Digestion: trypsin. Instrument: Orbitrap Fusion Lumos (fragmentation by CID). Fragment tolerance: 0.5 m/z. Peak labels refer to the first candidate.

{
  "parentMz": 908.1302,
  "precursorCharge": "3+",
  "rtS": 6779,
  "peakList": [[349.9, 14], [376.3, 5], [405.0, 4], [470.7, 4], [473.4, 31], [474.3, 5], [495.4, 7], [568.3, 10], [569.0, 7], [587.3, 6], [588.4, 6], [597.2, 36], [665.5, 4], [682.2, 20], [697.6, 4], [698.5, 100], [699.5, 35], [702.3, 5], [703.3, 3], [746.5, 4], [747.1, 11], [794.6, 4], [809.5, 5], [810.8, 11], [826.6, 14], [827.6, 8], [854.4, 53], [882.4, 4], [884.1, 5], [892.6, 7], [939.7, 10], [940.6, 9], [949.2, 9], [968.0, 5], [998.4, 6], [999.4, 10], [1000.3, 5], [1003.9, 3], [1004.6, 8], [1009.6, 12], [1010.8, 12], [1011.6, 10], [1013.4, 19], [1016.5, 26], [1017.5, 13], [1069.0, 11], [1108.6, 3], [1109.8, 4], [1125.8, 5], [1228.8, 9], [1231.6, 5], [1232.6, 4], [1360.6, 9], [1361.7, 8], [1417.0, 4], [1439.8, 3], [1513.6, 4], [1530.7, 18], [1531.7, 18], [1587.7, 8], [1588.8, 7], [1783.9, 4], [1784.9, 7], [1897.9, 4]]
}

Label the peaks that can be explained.
mz,ion
376.3,y1
473.4,y2
698.5,y4
349.9,y4(2+)
826.6,y5
939.7,y6
568.3,y8(2+)
597.2,y9(2+)
682.2,y11(2+)
746.5,y12(2+)
810.8,y13(2+)
854.4,y14(2+)
1069.0,y18(2+)
587.3,b5
702.3,b6
1016.5,b9
1231.6,b11
1360.6,b12
1530.7,b14
1587.7,b15
794.6,b15(2+)
1783.9,b17
892.6,b17(2+)
949.2,b18(2+)
1013.4,b19(2+)
809.5,y5-NH3
998.4,b9-H2O
999.4,b9-NH3
1513.6,b14-NH3
699.5,y4 iso1
827.6,y5 iso1
1000.3,b9-NH3 iso1
1017.5,b9 iso1
1232.6,b11 iso1
1361.7,b12 iso1
1531.7,b14 iso1
1588.8,b15 iso1

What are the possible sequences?
EDNDLDSQVSQEGLGPVLQPQPK[TMT6plex] - very strong, 99%